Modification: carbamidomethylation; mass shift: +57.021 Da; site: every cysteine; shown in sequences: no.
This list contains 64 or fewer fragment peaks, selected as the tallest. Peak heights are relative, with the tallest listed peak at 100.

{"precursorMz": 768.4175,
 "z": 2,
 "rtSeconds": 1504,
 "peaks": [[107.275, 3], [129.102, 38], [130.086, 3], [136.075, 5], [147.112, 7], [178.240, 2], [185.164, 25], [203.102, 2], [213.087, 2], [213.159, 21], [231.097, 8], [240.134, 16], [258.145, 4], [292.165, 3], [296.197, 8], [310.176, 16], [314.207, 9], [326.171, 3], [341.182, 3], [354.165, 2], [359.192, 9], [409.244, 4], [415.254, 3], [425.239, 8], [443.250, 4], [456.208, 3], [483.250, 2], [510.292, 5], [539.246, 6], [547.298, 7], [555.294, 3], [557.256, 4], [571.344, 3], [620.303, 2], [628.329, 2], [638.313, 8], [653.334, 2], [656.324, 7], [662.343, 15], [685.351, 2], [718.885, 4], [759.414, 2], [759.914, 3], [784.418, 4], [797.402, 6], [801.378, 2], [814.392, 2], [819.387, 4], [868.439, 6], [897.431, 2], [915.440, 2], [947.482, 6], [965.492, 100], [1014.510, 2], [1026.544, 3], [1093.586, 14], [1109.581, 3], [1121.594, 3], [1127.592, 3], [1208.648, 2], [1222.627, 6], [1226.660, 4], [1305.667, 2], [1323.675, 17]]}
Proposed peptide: VITEKPAGTETVYK (almost certain, 99%)
Cleavages seen: 11 of 13
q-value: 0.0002
Neutral mass: 1534.820 Da
Termini: one end was not made by the enzyme
Stretches of unproven order: G8-E10
Peak labels: 965.492: y9, 129.102: y1-H2O, 185.164: a2, 213.159: b2, 1323.675: y12, 310.176: y2, 240.134: int(EK-H2O), 662.343: y12++, 1093.586: y10, 314.207: b3, 359.192: int(TEK), 425.239: b4-H2O, 231.097: int(TE), 296.197: b3-H2O, 547.298: y10++, 147.112: y1, 947.482: y9-H2O, 1222.627: y11, 797.402: y7, 868.439: y8, 136.075: imm(Y), 510.292: y4, 557.256: int(PAGTET), 443.250: b4, 258.145: int(EK), 1226.660: b12, 718.885: y13++, 409.244: y3, 571.344: b5, 1127.592: b11, 1109.581: b11-H2O, 759.914: parent-H2O++ M+1, 341.182: int(TEK-H2O), 130.086: y1-NH3, 292.165: y2-H2O, 1026.544: b10, 456.208: int(PAGTE), 415.254: a4, 555.294: b11-H2O++, 759.414: parent-H2O++, 213.087: int(TE-H2O), 1208.648: b12-H2O, 203.102: int(TE-CO), 483.250: y9++, 653.334: y12-H2O++, 1305.667: y12-H2O

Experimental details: The sample material stems from Prevotella intermedia ATCC 25611 = DSM 20706. Experimental condition: strain: ATCC 25611; medium: brain-heart infusion and tryptic soy broth with hemin, vitamin K and cysteine; time: 24 h growth. Enzymatic digestion was performed using trypsin. Acquisition details: instrument Orbitrap Fusion Lumos, fragmentation HCD.